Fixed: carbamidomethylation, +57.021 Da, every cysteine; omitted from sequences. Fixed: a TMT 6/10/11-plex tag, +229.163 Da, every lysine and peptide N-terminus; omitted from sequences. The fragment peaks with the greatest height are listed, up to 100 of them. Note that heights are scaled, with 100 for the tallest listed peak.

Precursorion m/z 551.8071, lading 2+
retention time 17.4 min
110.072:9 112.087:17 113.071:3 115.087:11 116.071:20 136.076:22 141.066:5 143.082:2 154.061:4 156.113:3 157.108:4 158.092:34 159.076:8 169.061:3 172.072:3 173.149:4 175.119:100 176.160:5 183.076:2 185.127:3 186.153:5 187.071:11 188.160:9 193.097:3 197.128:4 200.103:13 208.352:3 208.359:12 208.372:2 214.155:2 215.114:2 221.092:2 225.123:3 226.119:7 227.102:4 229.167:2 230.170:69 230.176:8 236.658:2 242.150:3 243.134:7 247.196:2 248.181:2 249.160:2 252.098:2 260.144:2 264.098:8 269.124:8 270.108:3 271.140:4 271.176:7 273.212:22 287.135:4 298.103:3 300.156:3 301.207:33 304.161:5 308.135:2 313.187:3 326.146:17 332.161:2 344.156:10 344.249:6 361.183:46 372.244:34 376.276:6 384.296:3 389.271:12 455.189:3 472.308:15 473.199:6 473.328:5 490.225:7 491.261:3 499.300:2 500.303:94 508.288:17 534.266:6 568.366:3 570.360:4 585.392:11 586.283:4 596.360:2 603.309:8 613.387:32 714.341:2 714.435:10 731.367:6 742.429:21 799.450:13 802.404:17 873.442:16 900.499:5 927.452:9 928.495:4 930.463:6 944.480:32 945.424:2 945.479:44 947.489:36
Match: AAQLEGER [very strong, 99%]
PTMs: only the fixed ones
Molecular formula: C43[13C]4H80N13[15N]O16
Calculated monoisotopic mass: 1101.5981 Da
Precursor error: +1.4 ppm
Share of listed intensity explained: 61%
Bonds covered: 7 of 7
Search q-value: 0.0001
Observed mass: 1101.600 Da
Order not shown by the fragments: none
Peaks accounted for: {"y1": 175.119, "b3": 500.303, "cleaved tag": 230.170, "y3": 361.183, "b2": 372.244, "y1-NH3": 158.092, "b1": 301.207, "b4": 613.387, "a1": 273.212, "b5": 742.429, "y7": 802.404, "R-NH3 immonium": 112.087, "a3": 472.308, "b6": 799.450, "internal-AQ": 200.103, "a4": 585.392, "internal-EG": 187.071, "y3-NH3": 344.156, "a5": 714.435, "y5": 603.309, "internal-EG-CO": 159.076, "internal-LE": 243.134, "y4": 490.225, "y4-NH3": 473.199, "a2": 344.249, "y6": 731.367, "a7": 900.499, "y2": 304.161, "y5-NH3": 586.283, "y1-H2O": 157.108, "b7": 928.495, "y2-NH3": 287.135, "internal-QL": 242.150, "internal-AQL": 313.187, "internal-EG-H2O": 169.061, "internal-LE-H2O": 225.123, "internal-LEG": 300.156, "b4-NH3": 596.360, "internal-QL-CO": 214.155, "y6-NH3": 714.341}

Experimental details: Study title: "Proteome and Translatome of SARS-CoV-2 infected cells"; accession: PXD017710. Sample source (organism): Homo sapiens. Sample conditions: run type: fraction series; material: cells; fraction: 1. Enzyme used for proteolysis: trypsin. The instrument was Q Exactive HF, and the fragmentation method was HCD.